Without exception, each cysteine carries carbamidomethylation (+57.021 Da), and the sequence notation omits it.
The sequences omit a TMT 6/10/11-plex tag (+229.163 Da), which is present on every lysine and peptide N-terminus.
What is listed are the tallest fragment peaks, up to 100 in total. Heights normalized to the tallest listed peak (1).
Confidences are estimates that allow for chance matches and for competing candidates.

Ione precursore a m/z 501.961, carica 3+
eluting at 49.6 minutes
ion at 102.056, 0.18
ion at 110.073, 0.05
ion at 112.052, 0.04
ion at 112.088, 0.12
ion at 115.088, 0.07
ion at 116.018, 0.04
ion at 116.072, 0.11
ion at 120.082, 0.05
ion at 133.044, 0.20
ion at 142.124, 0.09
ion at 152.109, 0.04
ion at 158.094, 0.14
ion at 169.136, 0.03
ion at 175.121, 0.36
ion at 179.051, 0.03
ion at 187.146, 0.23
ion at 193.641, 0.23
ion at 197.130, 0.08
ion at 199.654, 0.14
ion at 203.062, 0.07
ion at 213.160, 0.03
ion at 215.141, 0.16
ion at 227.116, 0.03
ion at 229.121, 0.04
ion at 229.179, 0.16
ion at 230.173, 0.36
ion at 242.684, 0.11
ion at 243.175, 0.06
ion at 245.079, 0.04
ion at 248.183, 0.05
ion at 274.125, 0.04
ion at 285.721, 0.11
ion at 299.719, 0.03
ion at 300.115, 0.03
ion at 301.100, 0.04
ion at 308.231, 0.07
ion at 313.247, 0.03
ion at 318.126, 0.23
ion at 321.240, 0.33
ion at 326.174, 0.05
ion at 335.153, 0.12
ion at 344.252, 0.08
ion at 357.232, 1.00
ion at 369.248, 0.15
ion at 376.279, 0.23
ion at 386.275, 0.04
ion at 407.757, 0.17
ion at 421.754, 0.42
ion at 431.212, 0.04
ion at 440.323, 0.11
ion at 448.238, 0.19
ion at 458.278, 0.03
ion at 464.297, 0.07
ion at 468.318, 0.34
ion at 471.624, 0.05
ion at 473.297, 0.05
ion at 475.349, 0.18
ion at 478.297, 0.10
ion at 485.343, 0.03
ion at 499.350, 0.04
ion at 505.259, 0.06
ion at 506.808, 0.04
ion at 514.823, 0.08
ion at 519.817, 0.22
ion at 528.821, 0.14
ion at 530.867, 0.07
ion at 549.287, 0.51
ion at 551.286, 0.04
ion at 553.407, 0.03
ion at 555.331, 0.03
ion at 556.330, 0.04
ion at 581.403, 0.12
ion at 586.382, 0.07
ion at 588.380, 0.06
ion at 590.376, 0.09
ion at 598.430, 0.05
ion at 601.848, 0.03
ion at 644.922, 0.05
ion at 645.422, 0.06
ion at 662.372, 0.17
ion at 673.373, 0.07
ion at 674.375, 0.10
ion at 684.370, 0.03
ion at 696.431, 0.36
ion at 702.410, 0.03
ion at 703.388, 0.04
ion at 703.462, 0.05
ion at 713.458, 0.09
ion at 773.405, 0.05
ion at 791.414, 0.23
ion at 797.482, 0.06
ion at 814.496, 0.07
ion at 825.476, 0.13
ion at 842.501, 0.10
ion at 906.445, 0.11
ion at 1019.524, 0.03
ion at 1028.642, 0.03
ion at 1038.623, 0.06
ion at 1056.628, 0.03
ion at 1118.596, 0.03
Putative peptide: RVLDEITLCR (60%); RVLDELTLCR (35%)
The sequence fits with Ile and with Leu.
Measured neutral mass: 1502.861 Da
Fragment matches, taking the likeliest candidate: 102.056 -> imm. E; 112.088 -> imm. R-NH3; 133.044 -> imm. C(cam); 158.094 -> y1-NH3; 175.121 -> y1; 187.146 -> internal-IT-CO; 193.641 -> b1(2+); 197.130 -> internal-IT-H2O; 213.160 -> internal-VL; 215.141 -> internal-IT; 229.121 -> internal-LD; 230.173 -> tag ion; 243.175 -> b2(2+); 245.079 -> internal-DE; 274.125 -> internal-LC; 299.719 -> b3(2+); 318.126 -> y2-NH3; 335.153 -> y2; 357.232 -> b4(2+); 386.275 -> b1; 421.754 -> b5(2+); 431.212 -> y3-NH3; 448.238 -> y3; 468.318 -> b2-NH3; 478.297 -> b6(2+); 485.343 -> b2; 519.817 -> b7-H2O(2+); 528.821 -> b7(2+); 549.287 -> y4; 551.286 -> y9-NH3(2+); 581.403 -> b3-NH3; 598.430 -> b3; 662.372 -> y5; 696.431 -> b4-NH3; 713.458 -> b4; 773.405 -> y6-H2O; 791.414 -> y6; 825.476 -> b5-NH3; 842.501 -> b5; 906.445 -> y7; 1019.524 -> y8; 1028.642 -> a7; 1038.623 -> b7-H2O; 1056.628 -> b7; 1118.596 -> y9

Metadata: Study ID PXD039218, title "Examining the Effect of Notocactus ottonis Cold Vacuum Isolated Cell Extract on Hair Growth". Skin proteins extracted, FASP trypsin digestion, TMT 10-plex labelling, basic pH reversed-phase stage-tip fractionation into 12 fractions, LC-MS/MS on Q Exactive. Conditions of this sample: organism: Mus musculus; material: skin; treatment: vehicle (propylene glycol, ethanol, water); time: 1 week; fraction: 4. Protein cleavage by trypsin. The fragmentation method was HCD, and the measurements were made on Q Exactive.